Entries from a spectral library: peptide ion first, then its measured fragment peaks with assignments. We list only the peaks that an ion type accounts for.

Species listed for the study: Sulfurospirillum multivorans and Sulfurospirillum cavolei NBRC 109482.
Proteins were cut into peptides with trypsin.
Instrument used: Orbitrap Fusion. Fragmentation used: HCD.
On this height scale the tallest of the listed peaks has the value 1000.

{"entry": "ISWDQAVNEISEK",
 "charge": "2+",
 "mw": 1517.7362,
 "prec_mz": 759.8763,
 "mass_to_charge": [159.092,1132.549,889.464,818.426,719.358,363.187,1017.522,274.119,201.123,1000.495,1405.661,1318.629,476.272,651.305,246.124,173.128,302.113,389.146,369.192,147.113,605.315,129.102,502.230,244.093,430.172,1115.523,414.198,315.130,500.259,517.205,276.155,659.818,256.108,357.177,258.145,501.210,702.329,1043.480,130.086,999.513,701.321,1114.538],
 "int": [1000,910,789,655,625,512,460,264,254,248,215,212,208,203,200,196,189,188,149,132,125,124,112,109,107,95,90,83,70,69,68,67,60,57,54,51,49,49,45,45,43,42],
 "annotation": ["imm. W","y10","y8","y7","y6","y3","y9","internal-SW","b2","y9-NH3","y12","y11","y4","y11-NH3^2+","internal-SW-CO","a2","internal-WD","internal-SWD","b3-H2O","y1","y5","y1-H2O","b4","internal-DQ","internal-WDQ","y10-NH3","internal-DQAV","internal-DQA","y9-H2O^2+","internal-SWDQ","y2","y11^2+","internal-SW-H2O","internal-NEI","y2-H2O","internal-WDQA","y6-NH3","b9","y1-NH3","y9-H2O","b6","y10-H2O"]}
Est. probability: 99%

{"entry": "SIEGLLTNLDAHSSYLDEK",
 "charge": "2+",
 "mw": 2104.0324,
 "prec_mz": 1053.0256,
 "mass_to_charge": [173.128,1492.693,387.188,482.261,276.155,201.123,472.277,1164.518,841.395,369.177,500.272,978.454,1049.491,1391.646,391.182,258.145,1605.777,1044.517,952.967,300.155,888.445,1277.603,803.392,754.363,504.267,1044.018,147.113,595.346,129.102,667.331,746.850,943.961,585.361,330.166,613.356,413.240,385.245,1264.654,187.071,859.935,1475.676,714.404,696.394,130.086,941.531,1474.683,284.197],
 "int": [1000,986,951,842,818,773,696,674,665,609,591,576,571,566,565,564,482,471,402,395,392,352,335,322,318,274,265,239,238,229,217,178,170,167,147,146,142,136,136,133,131,130,123,115,112,107,98],
 "annotation": ["a2","y13","b4","b5-H2O","y2","b2","a5","y10","y7","b4-H2O","b5","y8","y9","y12","y3","y2-H2O","y14","prec-NH3^2+","y17^2+","internal-IEG","y16^2+","y11","y14^2+","y6","y4","prec-H2O^2+","y1","b6-H2O","y1-H2O","y5","y13^2+","y17-H2O^2+","a6","b3","b6","internal-IEGL","internal-GLLT","b12","internal-EG","y15^2+","y13-NH3","b7","b7-H2O","y1-NH3","b9","y13-H2O","internal-GLL"]}
Est. probability: 99%

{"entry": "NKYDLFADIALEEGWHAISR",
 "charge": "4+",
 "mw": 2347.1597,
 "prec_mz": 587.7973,
 "mass_to_charge": [120.081,634.823,967.453,599.304,634.320,583.331,542.762,826.432,955.475,446.272,157.134,533.757,201.123,1084.518,781.389,185.128,478.241,262.151,300.155,413.719,375.235,769.411,229.118,748.879,292.169,215.139,243.134,469.236,521.236,691.366,243.145,175.119,136.076,334.140,1197.602,484.230,173.128,852.425,784.397,226.119,110.071,314.171,187.071,625.818,371.192,406.208,392.182,159.092,1066.507,1268.636,1080.538,279.098],
 "int": [1000,953,836,733,592,582,475,465,465,441,398,371,355,350,333,284,250,225,222,206,194,184,170,166,162,155,148,147,140,137,133,118,112,110,107,105,104,96,93,87,83,78,73,71,67,67,66,61,54,53,52,49],
 "annotation": ["imm. F","y11^2+","b8","y10^2+","b5","y5","y9^2+","y7","y8","y4","internal-IA-CO","y9-H2O^2+","internal-IS","y9","b6","internal-IA","y8^2+","y2","internal-ADI","y7^2+","y3","y6","internal-DL","y13^2+","y5^2+","internal-LE-CO","internal-LE","y8-H2O^2+","b4","y12^2+","b2","y1","imm. Y","internal-FAD","y10","b8^2+","internal-IS-CO","b7","y14^2+","b2-NH3","imm. H","internal-ALE","internal-AD","y11-H2O^2+","internal-ADIA","b3","internal-YDL","imm. W","y9-H2O","y11","b9","internal-YD"]}
Est. probability: 99%

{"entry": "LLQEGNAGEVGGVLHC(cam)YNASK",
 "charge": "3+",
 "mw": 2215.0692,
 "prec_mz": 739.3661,
 "mass_to_charge": [199.181,745.857,866.908,931.430,1205.574,986.948,879.379,129.102,781.376,227.175,652.825,992.462,742.320,603.291,258.108,147.113,242.150,355.234,995.459,922.424,234.145,1304.643,986.453,136.076,838.396,110.071,1490.708,101.071,1148.557,305.182,230.114,582.289,717.346,130.086],
 "int": [1000,684,632,596,585,569,437,420,391,380,370,348,334,315,280,256,237,232,232,229,189,184,182,154,142,140,134,123,123,120,119,119,117,104],
 "annotation": ["a2","y14^2+","y17^2+","y18^2+","y11","y19-NH3^2+","y7","y1-H2O","y15^2+","b2","y12^2+","y8","y6","y11^2+","internal-QE","y1","internal-LQ","b3","y19^2+","y18-H2O^2+","y2","y12","y19-H2O^2+","imm. Y","y16^2+","imm. H","y14","imm. Q","y10","y3","internal-QE-CO","y5","y13^2+","y1-NH3"]}
Est. probability: 99%

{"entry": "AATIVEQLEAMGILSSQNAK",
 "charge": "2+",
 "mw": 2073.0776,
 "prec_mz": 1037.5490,
 "mass_to_charge": [917.506,634.316,747.400,1248.627,1119.583,1048.546,244.129,339.203,1361.711,357.213,547.284,226.118,1618.811,129.102,456.282,826.468,329.218,438.271,695.372,332.193,860.484,567.313,1026.548,955.511,713.384,1489.769,585.325,315.166,460.251,147.113,808.457,357.177,428.287,1008.537,937.501,229.118,258.108,1717.880,215.139,1230.614,1472.742,470.261,213.160,371.192,171.113,201.123,187.144,143.118],
 "int": [1000,729,697,589,570,523,443,421,407,367,343,306,229,228,226,197,192,188,182,180,177,173,164,158,152,147,133,131,123,123,121,117,109,102,99,97,95,94,93,90,89,88,81,76,75,75,73,69],
 "annotation": ["y9","y6","y7","y12","y11","y10","b3","b4-H2O","y13","b4","y5","b3-H2O","y15","y1-H2O","b5","b8","a4","b5-H2O","b7-H2O","y3","y8","b6-H2O","b10","b9","b7","y14","b6","y3-NH3","y4","y1","b8-H2O","internal-VEQ","a5","b10-H2O","b9-H2O","internal-VE","internal-EQ","y16","internal-TI","y12-H2O","y14-NH3","internal-IVEQ","internal-IV","internal-EQL","internal-GI","y2-NH3","internal-TI-CO","internal-GI-CO"]}
Est. probability: 99%